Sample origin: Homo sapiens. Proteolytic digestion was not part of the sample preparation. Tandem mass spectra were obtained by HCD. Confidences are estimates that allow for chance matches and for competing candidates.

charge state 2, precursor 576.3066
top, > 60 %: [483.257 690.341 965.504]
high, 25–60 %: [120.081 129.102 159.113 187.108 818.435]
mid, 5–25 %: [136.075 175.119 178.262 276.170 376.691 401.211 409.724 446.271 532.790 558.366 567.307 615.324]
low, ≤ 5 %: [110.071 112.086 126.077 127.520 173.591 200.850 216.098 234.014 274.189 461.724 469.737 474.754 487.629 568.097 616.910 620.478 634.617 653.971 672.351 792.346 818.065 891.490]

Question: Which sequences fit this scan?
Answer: SVFKDEATVR
P(correct): 0.99

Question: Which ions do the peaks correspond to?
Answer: 112.09: imm(R-17); 120.08: imm(F); 159.11: a2; 175.12: y1; 187.11: b2; 274.19: y2; 276.17: FK internal; 401.21: y7-17^2+; 409.72: y7^2+; 446.27: y4; 483.26: y8^2+; 532.79: y9^2+; 567.31: prec-18^2+; 690.34: y6; 818.44: y7; 965.50: y8